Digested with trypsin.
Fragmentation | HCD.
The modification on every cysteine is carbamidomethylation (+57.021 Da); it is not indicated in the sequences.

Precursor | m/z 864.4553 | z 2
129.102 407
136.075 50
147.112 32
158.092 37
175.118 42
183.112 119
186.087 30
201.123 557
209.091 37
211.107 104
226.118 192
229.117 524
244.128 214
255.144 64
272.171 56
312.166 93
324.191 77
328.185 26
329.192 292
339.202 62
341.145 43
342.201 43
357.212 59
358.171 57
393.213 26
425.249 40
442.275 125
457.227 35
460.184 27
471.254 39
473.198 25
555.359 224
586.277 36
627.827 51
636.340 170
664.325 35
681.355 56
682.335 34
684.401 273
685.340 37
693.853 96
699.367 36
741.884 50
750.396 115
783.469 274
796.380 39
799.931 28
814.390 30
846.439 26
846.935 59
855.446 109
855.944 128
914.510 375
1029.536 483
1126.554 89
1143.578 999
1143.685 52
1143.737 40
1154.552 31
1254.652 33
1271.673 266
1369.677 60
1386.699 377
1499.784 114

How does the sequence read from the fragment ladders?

Since the precursor at m/z 864.4553 has charge 2+, its neutral mass is 1726.896 Da.

y ladder, read from the C-terminal end, beginning with water plus a proton (19.018):
y1 175.118: +156.100 = R
y2 272.171: +97.053 = P
y3 329.192: +57.021 = G
y4 442.275: +113.083 = L/I
y5 555.359: +113.084 = L/I
y6 684.401: +129.042 = E
y7 783.469: +99.068 = V
y8 914.510: +131.041 = M
y9 1029.536: +115.026 = D
y10 1143.578: +114.042 = N
y11 1271.673: +128.095 = K
y12 1386.699: +115.026 = D
y13 1499.784: +113.085 = L/I
What is left from the last y ion to MH+: 228.12 = possibly D + L/I, or E + V (order not shown)

Start at 1.007 (a proton) and follow the b series from the N-terminus:
b2 229.117: +228.110 = possibly D + L/I, or E + V, or M + P (order not shown)
b3 342.201: +113.084 = L/I
b4 457.227: +115.026 = D
b6 699.367: +242.140 = possibly E + L/I, or K + N (order not shown)
b7 814.390: +115.023 = D

These singly charged ions give only part of the sequence: [gap 228.110]LDKNDMVELLGPR. L = Leu or Ile.

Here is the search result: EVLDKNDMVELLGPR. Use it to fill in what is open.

- EV: calculated 228.111, observed 228.110
Whole peptide: calculated 1726.892 Da, measured 1726.896.

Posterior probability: 99%
Ion assignments:
158.092 y1-17
175.118 y1
201.123 a2
211.107 b2-18
229.117 b2
244.128 int DK
255.144 y2-17
272.171 y2
312.166 y3-17
324.191 b3-18
328.185 int VLD
329.192 y3
342.201 b3
357.212 int LDK
358.171 int DKN
425.249 y4-17
442.275 y4
457.227 b4
460.184 int NDMV
471.254 int LDKN
473.198 int DKND
555.359 y5
627.827 y11-17(2+)
636.340 y11(2+)
681.355 b6-18
682.335 b6-17
684.401 y6
685.340 y12-17(2+)
693.853 y12(2+)
699.367 b6
741.884 y13-17(2+)
750.396 y13(2+)
783.469 y7
796.380 b7-18
799.931 y14(2+)
814.390 b7
855.446 precursor-18(2+)
855.944 precursor-17(2+)
914.510 y8
1029.536 y9
1126.554 y10-17
1143.578 y10
1254.652 y11-17
1271.673 y11
1369.677 y12-17
1386.699 y12
1499.784 y13